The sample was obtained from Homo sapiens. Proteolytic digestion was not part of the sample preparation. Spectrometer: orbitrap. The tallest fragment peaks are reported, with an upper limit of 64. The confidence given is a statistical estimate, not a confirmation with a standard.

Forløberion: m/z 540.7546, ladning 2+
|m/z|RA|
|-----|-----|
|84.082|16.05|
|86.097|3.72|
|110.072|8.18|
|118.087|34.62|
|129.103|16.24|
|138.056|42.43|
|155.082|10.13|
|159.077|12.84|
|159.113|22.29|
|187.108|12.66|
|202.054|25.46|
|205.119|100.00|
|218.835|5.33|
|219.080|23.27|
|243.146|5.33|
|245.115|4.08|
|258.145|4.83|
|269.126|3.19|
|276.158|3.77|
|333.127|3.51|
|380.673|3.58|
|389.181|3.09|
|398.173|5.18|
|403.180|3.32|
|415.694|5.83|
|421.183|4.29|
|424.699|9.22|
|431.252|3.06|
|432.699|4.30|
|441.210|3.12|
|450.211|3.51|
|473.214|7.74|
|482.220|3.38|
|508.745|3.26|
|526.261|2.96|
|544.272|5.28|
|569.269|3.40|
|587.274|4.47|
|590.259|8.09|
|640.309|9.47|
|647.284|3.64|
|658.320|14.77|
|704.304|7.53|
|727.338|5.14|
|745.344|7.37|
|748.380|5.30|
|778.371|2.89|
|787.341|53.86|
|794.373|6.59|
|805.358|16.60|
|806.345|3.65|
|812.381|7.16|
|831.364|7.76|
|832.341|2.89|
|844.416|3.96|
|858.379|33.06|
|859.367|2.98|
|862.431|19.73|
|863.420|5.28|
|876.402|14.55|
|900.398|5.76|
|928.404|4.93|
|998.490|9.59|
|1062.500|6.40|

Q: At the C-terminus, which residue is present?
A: Valine (V).

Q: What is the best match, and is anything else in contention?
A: AM[+15.9949]NKEGGTASV
Est. probability: 0.99
Not ruled out: -

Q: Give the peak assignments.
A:
immonium K-NH3	84.082
y1	118.087
b2-CH4SO	155.082
internal GT	159.077
y2-H2O	187.108
y2	205.119
b2	219.080
internal NK	243.146
y3-H2O	258.145
b3-CH4SO	269.126
y3	276.158
b3	333.127
b8++	403.180
b10-H2O++	473.214
b10++	482.220
b5-CH4SO	526.261
b5	590.259
b7-CH4SO	640.309
b6	647.284
b7	704.304
y8	748.380
b8-H2O	787.341
b8	805.358
y9-H2O	844.416
b9-H2O	858.379
b9-NH3	859.367
y9	862.431
b9	876.402

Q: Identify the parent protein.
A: Sterile alpha motif domain-containing protein 1 (SAMD1, Q6SPF0), residues 409 to 419.